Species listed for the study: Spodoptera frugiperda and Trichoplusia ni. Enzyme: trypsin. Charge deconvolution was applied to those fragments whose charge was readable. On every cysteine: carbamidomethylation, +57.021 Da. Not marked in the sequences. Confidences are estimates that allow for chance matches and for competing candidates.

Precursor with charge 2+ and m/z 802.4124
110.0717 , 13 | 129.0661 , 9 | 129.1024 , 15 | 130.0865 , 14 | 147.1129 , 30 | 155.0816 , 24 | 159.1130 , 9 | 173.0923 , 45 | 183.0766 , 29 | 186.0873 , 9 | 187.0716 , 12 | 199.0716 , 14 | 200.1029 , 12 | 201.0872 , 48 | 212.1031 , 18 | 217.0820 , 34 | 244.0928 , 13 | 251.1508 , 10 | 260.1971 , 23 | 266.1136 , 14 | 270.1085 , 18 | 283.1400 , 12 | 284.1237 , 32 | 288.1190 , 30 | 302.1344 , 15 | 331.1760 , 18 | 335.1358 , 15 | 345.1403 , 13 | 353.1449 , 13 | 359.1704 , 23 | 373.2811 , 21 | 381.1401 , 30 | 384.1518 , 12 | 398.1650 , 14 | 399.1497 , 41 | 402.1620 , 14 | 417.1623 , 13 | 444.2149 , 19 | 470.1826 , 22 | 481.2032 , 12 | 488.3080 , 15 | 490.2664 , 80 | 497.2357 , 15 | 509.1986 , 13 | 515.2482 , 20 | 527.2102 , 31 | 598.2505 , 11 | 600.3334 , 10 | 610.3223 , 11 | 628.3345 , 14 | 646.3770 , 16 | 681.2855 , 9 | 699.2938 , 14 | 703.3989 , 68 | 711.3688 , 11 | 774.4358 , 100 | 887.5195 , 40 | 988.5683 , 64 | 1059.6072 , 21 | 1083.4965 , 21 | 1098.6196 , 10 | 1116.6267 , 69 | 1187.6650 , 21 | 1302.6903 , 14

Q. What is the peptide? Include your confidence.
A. {"EATDAGATIAGGTDLIK": "very high"}

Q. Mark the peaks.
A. 129.07 int AG; 129.10 y1-H2O; 130.09 y1-NH3; 147.11 y1; 173.09 a2; 183.08 b2-H2O; 186.09 int AGG; 187.07 int DA; 199.07 int TD-H2O; 200.10 int AGA; 201.09 b2; 217.08 int TD; 244.09 int DAG; 260.20 y2; 270.11 int ATD-H2O; 284.12 b3-H2O; 288.12 int ATD; 302.13 b3; 345.14 int TDAG; 373.28 y3; 399.15 b4-H2O; 417.16 b4; 488.31 y4; 527.21 b6-H2O; 598.25 b7-H2O; 646.38 y6; 699.29 b8-H2O; 703.40 y7; 774.44 y8; 887.52 y9; 988.57 y10; 1059.61 y11; 1098.62 y12-H2O; 1116.63 y12; 1187.67 y13; 1302.69 y14

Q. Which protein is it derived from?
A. SFRICE_000653 (SFRICE_000653, A0A2H1WHT2, Spodoptera frugiperda), residues 176 to 192 (other genes whose proteins hold it: 1).